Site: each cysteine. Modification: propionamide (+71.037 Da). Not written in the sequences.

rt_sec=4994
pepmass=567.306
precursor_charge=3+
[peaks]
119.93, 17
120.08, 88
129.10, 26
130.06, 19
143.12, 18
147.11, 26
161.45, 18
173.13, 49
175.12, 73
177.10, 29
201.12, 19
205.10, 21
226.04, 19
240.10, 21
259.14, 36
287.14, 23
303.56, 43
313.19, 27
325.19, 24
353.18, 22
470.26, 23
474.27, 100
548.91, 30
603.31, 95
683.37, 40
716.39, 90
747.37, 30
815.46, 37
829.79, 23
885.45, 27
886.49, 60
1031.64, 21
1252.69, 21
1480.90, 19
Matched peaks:
175.12,y1 +R
474.27,y4 +GLE
603.31,y5 +E
716.39,y6 +I
815.46,y7 +V
886.49,y8 +A
683.37,b6
885.45,b8 +MA
287.14,y2-NH3
240.10,b2-H2O
353.18,b3-H2O
313.19,int QLA
Rank 1: EQLAQLMAVIEGLER (secure)
Mods: none
Calculated mass: 1698.8975 Da
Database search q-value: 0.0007
From protein: GTPase, IMAP family member 5 (GIMAP5, A0AAA9TAA6)
Position in protein: 237-251
Neutral mass: 1698.896 Da
Residues the ladder does not order: E1-L6, G12-E14

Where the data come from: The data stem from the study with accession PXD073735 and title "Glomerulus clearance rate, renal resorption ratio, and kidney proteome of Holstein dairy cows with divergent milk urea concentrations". Source species: Bos taurus. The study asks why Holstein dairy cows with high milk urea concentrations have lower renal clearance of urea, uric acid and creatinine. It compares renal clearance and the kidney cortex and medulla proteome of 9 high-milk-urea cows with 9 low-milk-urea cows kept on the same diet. The sample: strain: German Holstein; material: kidney cortex and medulla; medium: total mixed ration, 15% crude protein. Enzymatic digestion was performed using trypsin. Mass spectrometer used: Q Exactive HF.